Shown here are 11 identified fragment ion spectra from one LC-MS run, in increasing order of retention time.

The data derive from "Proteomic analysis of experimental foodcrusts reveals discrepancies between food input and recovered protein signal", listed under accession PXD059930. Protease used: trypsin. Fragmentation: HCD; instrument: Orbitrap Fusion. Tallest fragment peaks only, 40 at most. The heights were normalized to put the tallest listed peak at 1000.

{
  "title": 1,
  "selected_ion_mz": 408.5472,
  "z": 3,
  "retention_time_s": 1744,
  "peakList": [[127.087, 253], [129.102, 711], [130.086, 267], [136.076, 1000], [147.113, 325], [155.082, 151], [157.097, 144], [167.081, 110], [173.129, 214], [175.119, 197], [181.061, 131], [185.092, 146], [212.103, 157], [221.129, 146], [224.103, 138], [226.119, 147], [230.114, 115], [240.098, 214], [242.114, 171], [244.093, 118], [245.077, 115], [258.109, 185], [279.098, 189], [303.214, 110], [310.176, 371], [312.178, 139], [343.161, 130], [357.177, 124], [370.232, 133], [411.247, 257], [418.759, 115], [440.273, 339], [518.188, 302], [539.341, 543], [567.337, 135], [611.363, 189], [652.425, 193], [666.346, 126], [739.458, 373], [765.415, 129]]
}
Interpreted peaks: 129.102 y1-H2O; 130.086 y1-NH3; 136.076 imm. Y; 147.113 y1; 230.114 b4^2; 310.176 y2; 343.161 VNE internal; 357.177 NEL internal; 666.346 y5; 765.415 y6
Call: SQDKVNELYK
P(correct): 90%

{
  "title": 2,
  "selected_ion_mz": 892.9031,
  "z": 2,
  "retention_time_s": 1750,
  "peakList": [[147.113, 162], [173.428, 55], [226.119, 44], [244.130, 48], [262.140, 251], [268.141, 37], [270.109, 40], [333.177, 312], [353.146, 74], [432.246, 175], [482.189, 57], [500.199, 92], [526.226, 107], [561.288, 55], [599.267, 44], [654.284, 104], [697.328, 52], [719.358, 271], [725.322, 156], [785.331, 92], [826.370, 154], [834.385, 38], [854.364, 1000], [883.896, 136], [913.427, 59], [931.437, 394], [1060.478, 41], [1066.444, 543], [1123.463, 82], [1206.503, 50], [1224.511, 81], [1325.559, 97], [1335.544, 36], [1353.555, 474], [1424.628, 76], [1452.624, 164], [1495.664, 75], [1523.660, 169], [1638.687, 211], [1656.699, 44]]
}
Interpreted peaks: 147.113 y1; 244.130 y2-H2O; 262.140 y2; 268.141 b2; 270.109 PDG internal; 333.177 y3; 432.246 y4; 500.199 PDGTE internal; 526.226 b4; 561.288 y5; 599.267 PDGTEV internal; 654.284 b5; 697.328 a6; 719.358 y7; 725.322 b6; 826.370 a7; 834.385 y8; 854.364 b7; 883.896 p-H2O^2; 913.427 y9-H2O; 931.437 y9; 1060.478 y10; 1066.444 b9; 1123.463 b10; 1206.503 b11-H2O; 1224.511 b11; 1325.559 a12; 1335.544 b12-H2O; 1353.555 b12; 1424.628 a13; 1452.624 b13; 1495.664 a14; 1523.660 b14; 1638.687 b15
Call: (pyro)-QREEQAEPDGTEVADK
P(correct): 99%

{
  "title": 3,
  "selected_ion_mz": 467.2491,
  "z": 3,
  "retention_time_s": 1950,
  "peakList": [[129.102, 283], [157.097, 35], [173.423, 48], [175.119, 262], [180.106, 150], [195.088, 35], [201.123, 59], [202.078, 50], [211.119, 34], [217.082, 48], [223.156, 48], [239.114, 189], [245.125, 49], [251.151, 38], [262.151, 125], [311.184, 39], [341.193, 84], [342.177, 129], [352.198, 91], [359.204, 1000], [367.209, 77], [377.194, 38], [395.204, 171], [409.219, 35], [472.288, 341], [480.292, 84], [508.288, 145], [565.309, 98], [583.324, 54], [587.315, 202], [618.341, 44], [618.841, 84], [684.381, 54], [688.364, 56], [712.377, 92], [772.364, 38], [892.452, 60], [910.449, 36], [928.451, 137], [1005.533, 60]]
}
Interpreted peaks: 129.102 a2; 157.097 b2; 175.119 y1; 180.106 y3^2; 201.123 VT internal; 211.119 TH-CO internal; 217.082 TD internal; 223.156 HI-CO internal; 239.114 TH internal; 245.125 y2-NH3; 251.151 HI internal; 262.151 y2; 341.193 y3-H2O; 342.177 y3-NH3; 352.198 THI internal; 359.204 y3; 367.209 a4; 377.194 b4-H2O; 395.204 b4; 409.219 THIG internal; 472.288 y4; 480.292 a5; 508.288 b5; 565.309 b6; 587.315 y5; 684.381 a7; 688.364 y6; 712.377 b7; 892.452 y8; 910.449 b9-H2O; 928.451 b9; 1005.533 y9
Call: GVTHIGFTDLPSR
P(correct): 99%

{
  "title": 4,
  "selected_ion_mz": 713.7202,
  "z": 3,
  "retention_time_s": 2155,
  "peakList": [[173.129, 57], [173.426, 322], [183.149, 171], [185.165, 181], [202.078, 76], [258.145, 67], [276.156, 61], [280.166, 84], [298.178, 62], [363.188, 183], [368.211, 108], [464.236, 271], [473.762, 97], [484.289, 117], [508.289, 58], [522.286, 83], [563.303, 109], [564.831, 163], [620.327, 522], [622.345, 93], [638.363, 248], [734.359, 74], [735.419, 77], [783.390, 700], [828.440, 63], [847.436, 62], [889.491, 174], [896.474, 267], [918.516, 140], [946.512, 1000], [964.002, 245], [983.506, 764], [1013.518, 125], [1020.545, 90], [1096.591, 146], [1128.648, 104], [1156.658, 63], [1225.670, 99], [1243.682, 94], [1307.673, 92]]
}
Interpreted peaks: 185.165 a2; 258.145 y2-H2O; 276.156 y2; 280.166 PIS-H2O internal; 298.178 PIS internal; 363.188 y3; 368.211 b7^2; 464.236 y4; 473.762 b10^2; 484.289 b4; 522.286 b11^2; 563.303 y5; 620.327 y6; 622.345 b13^2; 638.363 b6; 735.419 b7; 783.390 y7; 828.440 y17^2; 889.491 b9; 896.474 y8; 918.516 a10; 946.512 b10; 964.002 y19^2; 983.506 y9; 1020.545 y20^2; 1096.591 y10; 1128.648 a12; 1156.658 b12; 1225.670 b13-H2O; 1243.682 b13
Call: VLDRPGPPGGPISIYGVTSEK
P(correct): 99%

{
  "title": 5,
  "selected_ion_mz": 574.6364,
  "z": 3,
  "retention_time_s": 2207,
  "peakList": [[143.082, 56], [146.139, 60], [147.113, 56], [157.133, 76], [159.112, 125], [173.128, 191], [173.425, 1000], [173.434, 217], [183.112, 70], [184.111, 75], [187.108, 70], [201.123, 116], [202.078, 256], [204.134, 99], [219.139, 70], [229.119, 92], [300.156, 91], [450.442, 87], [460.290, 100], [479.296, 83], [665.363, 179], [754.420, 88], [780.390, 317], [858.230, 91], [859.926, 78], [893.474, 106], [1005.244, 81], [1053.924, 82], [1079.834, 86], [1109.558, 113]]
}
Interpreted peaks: 147.113 y1; 173.128 a2; 183.112 b2-H2O; 187.108 y2-NH3; 201.123 b2; 204.134 y2; 300.156 VEA internal; 479.296 y4; 665.363 y6; 780.390 y7; 893.474 y8; 1109.558 y10
Call: LSVEALDTLDGEFKGK
P(correct): 99%

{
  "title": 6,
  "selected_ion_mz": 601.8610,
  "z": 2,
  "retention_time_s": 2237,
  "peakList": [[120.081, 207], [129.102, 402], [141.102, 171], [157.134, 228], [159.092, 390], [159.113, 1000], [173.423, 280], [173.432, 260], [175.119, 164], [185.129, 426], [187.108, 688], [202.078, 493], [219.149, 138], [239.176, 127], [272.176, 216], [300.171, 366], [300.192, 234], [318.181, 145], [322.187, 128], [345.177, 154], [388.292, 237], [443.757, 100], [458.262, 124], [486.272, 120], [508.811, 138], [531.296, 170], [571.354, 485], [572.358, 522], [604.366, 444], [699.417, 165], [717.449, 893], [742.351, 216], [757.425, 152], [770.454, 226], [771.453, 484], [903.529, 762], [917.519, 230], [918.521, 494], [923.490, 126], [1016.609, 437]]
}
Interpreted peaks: 129.102 y1-H2O; 159.092 imm. W; 159.113 a2; 187.108 b2; 272.176 LW-CO internal; 300.171 LW internal; 300.192 b3; 345.177 TDK internal; 388.292 y3; 443.757 y7-NH3^2; 458.262 LTDK internal; 486.272 b4; 508.811 y8^2; 604.366 y5; 717.449 y6; 903.529 y7; 1016.609 y8
Call: SVLWLTDKLK
P(correct): 99%

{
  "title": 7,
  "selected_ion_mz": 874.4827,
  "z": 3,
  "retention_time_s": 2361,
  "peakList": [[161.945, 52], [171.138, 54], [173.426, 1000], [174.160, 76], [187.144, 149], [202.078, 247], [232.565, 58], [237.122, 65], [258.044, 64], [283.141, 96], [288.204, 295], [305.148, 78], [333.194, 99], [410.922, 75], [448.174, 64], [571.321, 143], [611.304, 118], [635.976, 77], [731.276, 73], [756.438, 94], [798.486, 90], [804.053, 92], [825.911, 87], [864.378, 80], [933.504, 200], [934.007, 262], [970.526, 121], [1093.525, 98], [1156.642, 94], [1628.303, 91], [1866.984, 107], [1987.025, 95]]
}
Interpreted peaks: 288.204 y2; 571.321 y5; 611.304 PGDIVE internal; 756.438 b7; 798.486 y7; 933.504 y18^2; 934.007 y18^2 M+1; 970.526 y9; 1156.642 y11
Call: IKANVMVPGDIVEVSVGDKVPADIR
P(correct): 90%

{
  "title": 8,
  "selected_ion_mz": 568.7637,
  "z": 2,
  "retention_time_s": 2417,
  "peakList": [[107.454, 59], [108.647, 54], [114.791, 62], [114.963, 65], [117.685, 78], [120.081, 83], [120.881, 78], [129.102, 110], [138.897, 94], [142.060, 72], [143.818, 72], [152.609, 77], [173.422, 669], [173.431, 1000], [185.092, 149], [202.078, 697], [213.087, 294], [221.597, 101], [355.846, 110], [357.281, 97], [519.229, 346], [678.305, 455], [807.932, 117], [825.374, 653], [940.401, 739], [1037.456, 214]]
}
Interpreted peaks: 120.081 imm. F; 519.229 y8^2; 678.305 y5; 825.374 y6; 940.401 y7; 1037.456 y8
Call: VPDFGMWER
P(correct): 99%

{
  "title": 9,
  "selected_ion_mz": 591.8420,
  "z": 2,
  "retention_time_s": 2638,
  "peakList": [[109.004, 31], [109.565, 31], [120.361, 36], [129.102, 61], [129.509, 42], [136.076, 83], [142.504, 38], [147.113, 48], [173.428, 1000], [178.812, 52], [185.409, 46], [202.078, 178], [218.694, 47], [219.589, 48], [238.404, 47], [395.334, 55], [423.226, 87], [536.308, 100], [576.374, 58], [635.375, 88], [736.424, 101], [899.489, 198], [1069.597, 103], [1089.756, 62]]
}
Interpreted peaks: 129.102 y1-H2O; 136.076 imm. Y; 147.113 y1; 423.226 y3; 536.308 y4; 635.375 y5; 736.424 y6; 899.489 y7; 1069.597 y9
Call: LGIYTVLFEK
P(correct): 99%

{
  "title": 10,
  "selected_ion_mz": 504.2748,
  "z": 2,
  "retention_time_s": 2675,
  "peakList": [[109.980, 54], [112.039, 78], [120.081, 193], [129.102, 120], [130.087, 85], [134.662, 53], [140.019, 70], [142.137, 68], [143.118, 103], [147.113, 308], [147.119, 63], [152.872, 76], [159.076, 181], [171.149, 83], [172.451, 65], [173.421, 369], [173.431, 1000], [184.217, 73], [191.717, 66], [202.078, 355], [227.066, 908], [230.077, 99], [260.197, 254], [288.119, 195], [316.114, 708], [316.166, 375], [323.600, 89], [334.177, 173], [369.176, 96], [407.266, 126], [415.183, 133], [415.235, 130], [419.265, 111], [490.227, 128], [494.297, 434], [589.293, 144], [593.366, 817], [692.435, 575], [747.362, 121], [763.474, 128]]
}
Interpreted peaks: 120.081 imm. F; 129.102 y1-H2O; 130.087 y1-NH3; 147.113 y1; 227.066 b2-H2O; 260.197 y2; 288.119 a3; 316.114 b3; 316.166 VSF-H2O internal; 334.177 VSF internal; 407.266 y3; 415.183 b4; 494.297 y4; 593.366 y5; 692.435 y6; 763.474 y7
Call: (ac)-SDAVVSFIK
P(correct): 99%

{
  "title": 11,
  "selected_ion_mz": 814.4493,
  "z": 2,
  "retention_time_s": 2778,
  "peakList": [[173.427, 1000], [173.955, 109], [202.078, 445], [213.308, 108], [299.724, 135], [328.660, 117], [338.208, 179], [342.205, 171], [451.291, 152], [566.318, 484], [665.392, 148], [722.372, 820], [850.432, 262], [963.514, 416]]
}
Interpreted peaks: 338.208 b3; 342.205 LLD internal; 451.291 b4; 566.318 b5; 665.392 b6; 722.372 y6; 850.432 y7; 963.514 y8
Call: (pyro)-QLLLDVLQPQQHGR
P(correct): 90%